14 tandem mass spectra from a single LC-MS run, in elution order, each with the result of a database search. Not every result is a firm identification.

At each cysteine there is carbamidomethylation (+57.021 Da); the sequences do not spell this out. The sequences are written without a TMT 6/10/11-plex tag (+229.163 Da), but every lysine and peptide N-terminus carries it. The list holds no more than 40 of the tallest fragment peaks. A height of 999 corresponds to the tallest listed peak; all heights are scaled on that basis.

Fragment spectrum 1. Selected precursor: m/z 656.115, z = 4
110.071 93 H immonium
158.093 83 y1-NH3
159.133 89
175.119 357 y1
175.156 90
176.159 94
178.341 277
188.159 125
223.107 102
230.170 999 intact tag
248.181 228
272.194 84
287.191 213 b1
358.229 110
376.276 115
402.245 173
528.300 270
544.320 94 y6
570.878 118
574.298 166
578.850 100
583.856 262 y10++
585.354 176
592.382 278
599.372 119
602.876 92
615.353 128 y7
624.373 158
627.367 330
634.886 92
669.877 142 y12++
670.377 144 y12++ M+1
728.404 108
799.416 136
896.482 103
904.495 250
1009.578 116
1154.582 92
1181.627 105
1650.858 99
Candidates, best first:
1. GPTGDPGKN(deam)GDKGHAGLAGAR, probability 90%
Protein: Collagen alpha-2(I) chain (COL1A2, P08123) | Order taken from the database: P2-N9, G10-D11, K12-H14, G16-A20

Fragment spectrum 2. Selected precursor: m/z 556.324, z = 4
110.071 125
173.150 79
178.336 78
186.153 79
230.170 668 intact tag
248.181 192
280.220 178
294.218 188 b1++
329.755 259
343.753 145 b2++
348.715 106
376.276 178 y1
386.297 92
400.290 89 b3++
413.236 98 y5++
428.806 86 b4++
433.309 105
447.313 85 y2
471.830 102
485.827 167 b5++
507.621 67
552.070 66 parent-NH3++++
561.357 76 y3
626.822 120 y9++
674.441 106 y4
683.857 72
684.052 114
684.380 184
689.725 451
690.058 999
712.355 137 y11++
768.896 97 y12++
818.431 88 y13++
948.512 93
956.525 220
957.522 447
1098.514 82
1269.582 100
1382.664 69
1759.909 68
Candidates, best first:
1. KVLGNPSNEELNAK with a sodium ion in place of a proton (+21.982 Da) (unlocalised), probability 90%
Protein: Myosin light chain 1/3, skeletal muscle isoform (MYL1, P05976)

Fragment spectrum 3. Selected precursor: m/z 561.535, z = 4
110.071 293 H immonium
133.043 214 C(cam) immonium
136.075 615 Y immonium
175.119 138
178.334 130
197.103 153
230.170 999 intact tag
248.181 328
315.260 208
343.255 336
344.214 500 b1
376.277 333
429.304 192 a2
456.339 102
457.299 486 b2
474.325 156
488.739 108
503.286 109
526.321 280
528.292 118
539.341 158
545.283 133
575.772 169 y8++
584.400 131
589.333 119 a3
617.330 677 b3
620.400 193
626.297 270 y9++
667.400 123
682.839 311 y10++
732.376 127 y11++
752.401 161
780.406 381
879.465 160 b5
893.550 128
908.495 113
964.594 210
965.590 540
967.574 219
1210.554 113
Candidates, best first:
1. NICYVITHGDAKDQE and a sodium ion in place of a proton (+21.982 Da), position not fixed by the fragments, probability 90%
Protein: Myosin regulatory light chain 11 (MYL11, Q96A32)

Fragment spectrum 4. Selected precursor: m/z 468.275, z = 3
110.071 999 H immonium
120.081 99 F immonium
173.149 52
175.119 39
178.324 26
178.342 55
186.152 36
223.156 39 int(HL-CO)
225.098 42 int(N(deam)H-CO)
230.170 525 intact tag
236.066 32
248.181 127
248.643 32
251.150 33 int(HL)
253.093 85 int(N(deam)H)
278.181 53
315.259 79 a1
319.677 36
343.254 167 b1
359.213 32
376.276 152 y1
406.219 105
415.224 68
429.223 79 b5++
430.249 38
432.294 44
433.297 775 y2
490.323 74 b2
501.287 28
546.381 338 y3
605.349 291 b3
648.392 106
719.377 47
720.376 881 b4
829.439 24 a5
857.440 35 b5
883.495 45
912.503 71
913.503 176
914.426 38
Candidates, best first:
1. LFDN(deam)HLGK, probability 99%
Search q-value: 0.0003 | Protein: Myosin-7 (MYH7, P12883) | Order taken from the database: none

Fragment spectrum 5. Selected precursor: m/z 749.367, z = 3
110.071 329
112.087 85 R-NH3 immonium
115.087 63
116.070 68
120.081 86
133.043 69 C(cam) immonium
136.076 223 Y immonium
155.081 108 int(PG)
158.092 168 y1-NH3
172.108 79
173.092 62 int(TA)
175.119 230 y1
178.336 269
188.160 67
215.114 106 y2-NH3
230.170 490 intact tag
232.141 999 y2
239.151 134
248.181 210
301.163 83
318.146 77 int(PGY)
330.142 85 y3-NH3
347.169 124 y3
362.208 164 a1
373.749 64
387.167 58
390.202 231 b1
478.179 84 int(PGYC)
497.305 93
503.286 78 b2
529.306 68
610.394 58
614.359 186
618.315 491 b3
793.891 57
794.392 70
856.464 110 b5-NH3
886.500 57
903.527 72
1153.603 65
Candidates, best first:
1. CIDVRPGYCYTALTN(deam)GR, probability 80%
2. anything else, probability 20%

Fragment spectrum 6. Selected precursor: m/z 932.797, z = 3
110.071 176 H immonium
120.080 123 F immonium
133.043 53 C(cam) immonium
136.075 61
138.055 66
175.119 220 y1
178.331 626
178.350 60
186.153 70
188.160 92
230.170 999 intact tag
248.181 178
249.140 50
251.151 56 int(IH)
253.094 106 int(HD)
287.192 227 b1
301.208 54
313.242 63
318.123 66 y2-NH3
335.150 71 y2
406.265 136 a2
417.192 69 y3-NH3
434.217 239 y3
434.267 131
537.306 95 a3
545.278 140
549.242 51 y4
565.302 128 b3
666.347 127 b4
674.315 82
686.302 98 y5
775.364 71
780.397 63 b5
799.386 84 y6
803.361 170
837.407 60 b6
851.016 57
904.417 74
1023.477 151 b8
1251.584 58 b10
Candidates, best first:
1. GFMTNGADIDECKVIHDVCR at M+1, probability 99%
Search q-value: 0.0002 | Protein: Fibrillin-1 (FBN1, P35555) | Order taken from the database: F2-M3, A7-D8, I9-D10, E11-V14

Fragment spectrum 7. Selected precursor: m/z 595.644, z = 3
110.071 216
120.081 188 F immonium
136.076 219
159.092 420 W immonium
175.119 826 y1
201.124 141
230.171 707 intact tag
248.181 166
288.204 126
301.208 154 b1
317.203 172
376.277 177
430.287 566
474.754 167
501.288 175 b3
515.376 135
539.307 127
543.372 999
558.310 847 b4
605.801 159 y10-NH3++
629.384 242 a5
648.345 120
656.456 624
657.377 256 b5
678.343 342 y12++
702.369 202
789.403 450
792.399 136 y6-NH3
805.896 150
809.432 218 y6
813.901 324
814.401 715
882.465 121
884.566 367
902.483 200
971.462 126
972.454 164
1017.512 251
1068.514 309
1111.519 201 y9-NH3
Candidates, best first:
1. AEAGVPAEFSIWTR + a sodium ion in place of a proton (+21.982 Da) (site open), probability 90%
Protein: Filamin-A (FLNA, P21333)

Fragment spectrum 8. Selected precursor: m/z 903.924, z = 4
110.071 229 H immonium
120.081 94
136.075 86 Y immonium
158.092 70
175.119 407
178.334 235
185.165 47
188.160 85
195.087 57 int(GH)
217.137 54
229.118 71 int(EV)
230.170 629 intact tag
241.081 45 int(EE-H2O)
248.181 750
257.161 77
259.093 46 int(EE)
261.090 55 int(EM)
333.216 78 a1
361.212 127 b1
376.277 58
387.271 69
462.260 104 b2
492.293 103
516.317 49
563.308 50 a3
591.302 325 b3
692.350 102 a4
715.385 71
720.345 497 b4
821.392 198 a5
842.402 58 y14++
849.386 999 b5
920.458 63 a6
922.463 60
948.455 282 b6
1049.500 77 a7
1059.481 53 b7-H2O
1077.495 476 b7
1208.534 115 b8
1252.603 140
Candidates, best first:
1. MTEEEVEMLVAGHEDSNGCINYEELVRMV, probability 90%
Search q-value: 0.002 | Protein: Isoform Smooth muscle of Myosin light polypeptide 6 (MYL6, P60660-2) | Termini: one end was not made by the enzyme | Order taken from the database: L9-D15, S16-V29

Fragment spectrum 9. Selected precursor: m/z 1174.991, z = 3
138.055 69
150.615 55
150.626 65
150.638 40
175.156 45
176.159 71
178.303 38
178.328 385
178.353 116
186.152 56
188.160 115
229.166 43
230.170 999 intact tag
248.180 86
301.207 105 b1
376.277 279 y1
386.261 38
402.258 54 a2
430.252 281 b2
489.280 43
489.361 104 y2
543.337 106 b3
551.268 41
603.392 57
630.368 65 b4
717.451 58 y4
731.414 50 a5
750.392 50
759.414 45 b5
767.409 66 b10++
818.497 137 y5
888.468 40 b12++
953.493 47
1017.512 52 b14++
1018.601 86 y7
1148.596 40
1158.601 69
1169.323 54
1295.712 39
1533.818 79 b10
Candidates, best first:
1. AELSEGKCAELEEELKTVTNNLK at M+1, probability 99%
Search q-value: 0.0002 | Protein: Tropomyosin alpha-1 chain (TPM1, P09493) | Order taken from the database: G6-E10, L11-E12, L15-K16, T17-V18

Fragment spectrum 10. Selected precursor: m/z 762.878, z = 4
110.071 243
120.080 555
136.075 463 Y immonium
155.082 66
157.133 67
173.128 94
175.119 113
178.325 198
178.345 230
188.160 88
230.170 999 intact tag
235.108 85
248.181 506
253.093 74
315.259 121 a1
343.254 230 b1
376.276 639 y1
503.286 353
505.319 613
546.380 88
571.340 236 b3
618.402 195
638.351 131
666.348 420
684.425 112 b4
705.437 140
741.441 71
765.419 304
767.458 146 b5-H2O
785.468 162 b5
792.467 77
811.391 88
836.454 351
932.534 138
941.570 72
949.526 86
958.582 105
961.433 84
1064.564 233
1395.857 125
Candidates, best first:
1. INNLTESDQGEYVCEISGEGGTSK at M+3, probability 90%
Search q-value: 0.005 | Protein: Titin (TTN, Q8WZ42) | Order taken from the database: E6-S23

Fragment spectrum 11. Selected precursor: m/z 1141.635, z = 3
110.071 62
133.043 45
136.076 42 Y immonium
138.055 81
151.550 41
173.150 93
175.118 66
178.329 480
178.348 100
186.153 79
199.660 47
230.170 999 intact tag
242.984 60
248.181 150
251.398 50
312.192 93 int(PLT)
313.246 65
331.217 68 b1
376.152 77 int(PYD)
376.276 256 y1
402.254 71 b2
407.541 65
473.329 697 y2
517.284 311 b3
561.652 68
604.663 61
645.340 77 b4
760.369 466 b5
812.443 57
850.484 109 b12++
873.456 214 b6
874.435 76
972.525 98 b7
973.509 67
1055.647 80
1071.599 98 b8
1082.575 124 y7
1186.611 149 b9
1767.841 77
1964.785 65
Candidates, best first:
1. TADQDLVVDVGKPLTMVVPYDAYPK at M+1, probability 99%
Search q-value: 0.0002 | Protein: Titin (TTN, Q8WZ42) | Order taken from the database: V10-K12, P13-V18, P19-Y23

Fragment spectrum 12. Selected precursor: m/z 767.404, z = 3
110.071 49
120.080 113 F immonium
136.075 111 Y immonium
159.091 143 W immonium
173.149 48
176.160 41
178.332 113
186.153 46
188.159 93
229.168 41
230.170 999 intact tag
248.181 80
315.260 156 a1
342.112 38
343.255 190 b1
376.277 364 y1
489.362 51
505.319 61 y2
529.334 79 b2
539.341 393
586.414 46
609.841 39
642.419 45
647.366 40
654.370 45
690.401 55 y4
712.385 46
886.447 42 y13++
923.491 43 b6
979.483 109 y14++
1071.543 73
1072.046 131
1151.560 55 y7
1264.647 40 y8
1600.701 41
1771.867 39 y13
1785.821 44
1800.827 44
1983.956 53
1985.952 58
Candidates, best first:
1. LWSGYSLLYFEGQEK with a sodium ion in place of a proton (+21.982 Da) (unlocalised), probability 90%
Protein: Collagen alpha-2(IV) chain (COL4A2, P08572)

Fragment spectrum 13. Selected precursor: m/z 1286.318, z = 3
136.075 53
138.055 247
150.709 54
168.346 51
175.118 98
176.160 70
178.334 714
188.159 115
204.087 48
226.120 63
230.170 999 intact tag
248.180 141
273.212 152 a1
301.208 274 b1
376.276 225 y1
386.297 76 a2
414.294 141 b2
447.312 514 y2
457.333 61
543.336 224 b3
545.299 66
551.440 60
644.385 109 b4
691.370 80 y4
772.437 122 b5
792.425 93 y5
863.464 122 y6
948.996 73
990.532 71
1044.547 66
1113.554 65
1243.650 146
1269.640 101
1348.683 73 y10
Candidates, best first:
1. ALETQM(ox)EEMKTQLEELEDELQATEDAK at M+1, probability 55%
2. ALETQMEEM(ox)KTQLEELEDELQATEDAK at M+1, probability 30%
The peaks do not settle the modification site.
Protein: Myosin-11 (MYH11, P35749)

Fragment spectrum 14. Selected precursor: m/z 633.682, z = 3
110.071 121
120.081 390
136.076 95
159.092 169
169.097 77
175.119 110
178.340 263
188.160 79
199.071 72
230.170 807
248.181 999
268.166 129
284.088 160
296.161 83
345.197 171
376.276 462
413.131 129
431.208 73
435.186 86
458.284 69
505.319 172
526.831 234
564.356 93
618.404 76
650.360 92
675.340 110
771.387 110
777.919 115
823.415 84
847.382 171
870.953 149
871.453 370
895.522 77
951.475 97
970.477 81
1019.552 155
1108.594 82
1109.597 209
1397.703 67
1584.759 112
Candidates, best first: unidentified

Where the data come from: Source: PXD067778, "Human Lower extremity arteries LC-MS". In terms of species, the sample is from Homo sapiens. The study screens proteins in lower extremity arteries from patients with type 2 diabetes and from non-diabetic controls to find therapeutic targets for diabetic vascular complications. Three diabetic and three control artery samples, obtained at amputation, were labelled with a 6-plex TMT and measured together in repeated injections. Lower extremity artery tissue from amputations; proteins digested and TMT6-labelled, pooled, analysed by LC-MS/MS on a TripleTOF 5600 with a 95 min gradient, two repeat injections. Peptides were generated by digestion with trypsin. Spectra were acquired by HCD fragmentation; the instrument was TripleTOF 5600.